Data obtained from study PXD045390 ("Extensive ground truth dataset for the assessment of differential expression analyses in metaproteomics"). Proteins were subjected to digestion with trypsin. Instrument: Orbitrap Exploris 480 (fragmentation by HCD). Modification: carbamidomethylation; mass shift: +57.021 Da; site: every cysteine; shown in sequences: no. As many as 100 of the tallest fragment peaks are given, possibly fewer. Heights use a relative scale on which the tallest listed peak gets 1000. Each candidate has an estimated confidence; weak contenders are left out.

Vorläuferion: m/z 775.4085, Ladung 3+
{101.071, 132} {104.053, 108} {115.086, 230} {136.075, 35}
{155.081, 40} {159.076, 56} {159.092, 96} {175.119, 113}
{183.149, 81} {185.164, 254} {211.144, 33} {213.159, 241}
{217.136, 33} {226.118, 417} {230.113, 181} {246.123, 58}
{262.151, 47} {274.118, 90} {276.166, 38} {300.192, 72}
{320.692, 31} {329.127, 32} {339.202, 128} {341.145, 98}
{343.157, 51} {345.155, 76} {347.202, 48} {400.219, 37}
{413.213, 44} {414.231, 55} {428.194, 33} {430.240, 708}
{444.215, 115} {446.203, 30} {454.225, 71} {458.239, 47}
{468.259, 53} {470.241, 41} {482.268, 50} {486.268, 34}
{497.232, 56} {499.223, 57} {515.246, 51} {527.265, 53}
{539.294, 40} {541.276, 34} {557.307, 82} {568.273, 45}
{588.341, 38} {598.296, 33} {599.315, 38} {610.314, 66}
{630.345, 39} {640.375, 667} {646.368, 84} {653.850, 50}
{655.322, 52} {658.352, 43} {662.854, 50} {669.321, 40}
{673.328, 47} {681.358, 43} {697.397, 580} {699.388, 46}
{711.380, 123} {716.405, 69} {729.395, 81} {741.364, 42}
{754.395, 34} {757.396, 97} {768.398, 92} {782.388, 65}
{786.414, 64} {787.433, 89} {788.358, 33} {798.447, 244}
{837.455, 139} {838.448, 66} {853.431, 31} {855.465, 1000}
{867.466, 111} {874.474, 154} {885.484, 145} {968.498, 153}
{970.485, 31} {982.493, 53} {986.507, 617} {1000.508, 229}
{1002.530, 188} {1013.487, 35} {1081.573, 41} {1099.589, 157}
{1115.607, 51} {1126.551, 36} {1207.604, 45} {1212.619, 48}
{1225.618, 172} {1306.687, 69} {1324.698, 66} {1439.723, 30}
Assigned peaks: 175.119 = y1, 262.151 = y2, 430.240 = y4, 640.375 = y6, 320.692 = y6 2+, 697.397 = y7, 798.447 = y8, 855.465 = y9, 986.507 = y10, 1099.589 = y11, 1324.698 = y13, 662.854 = y13 2+, 1439.723 = y14, 213.159 = b2, 300.192 = b3, 486.268 = b4, 557.307 = b5, 658.352 = b6, 729.395 = b7, 786.414 = b8, 885.484 = b9, 1000.508 = b10, 1225.618 = b12, 413.213 = y4-NH3, 837.455 = y9-H2O, 838.448 = y9-NH3, 968.498 = y10-H2O, 1081.573 = y11-H2O, 1306.687 = y13-H2O, 653.850 = y13-H2O 2+, 468.259 = b4-H2O, 539.294 = b5-H2O, 711.380 = b7-H2O, 768.398 = b8-H2O, 867.466 = b9-H2O, 982.493 = b10-H2O, 1207.604 = b12-H2O, 185.164 = a2, 155.081 = internal-GP, 159.076 = internal-GT, 183.149 = internal-PI-CO, 211.144 = internal-PI, 226.118 = internal-PQ, 230.113 = internal-TAG, 246.123 = internal-SW-CO, 274.118 = internal-SW, 339.202 = internal-PQI, 341.145 = internal-DPQ, 345.155 = internal-SWA, 446.203 = internal-SWAT, 454.225 = internal-DPQI, 470.241 = internal-PQIM, 527.265 = internal-PQIMG, 101.071 = Imm-Q, 104.053 = Imm-M, 159.092 = Imm-W
Call: IVSWATAGVDPQIMGTGPIPASR - very high
PTMs: none | Monoisotopic mass: 2323.1995 Da | Precursor mass error: +1.8 ppm | Explained intensity: 77% | Backbone bonds with an ion: 18 of 22 | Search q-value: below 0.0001 | Observed mass: 2323.204 Da | Residues whose order the peaks leave open: I1-V2, P11-Q12, P18-I19, P20-A21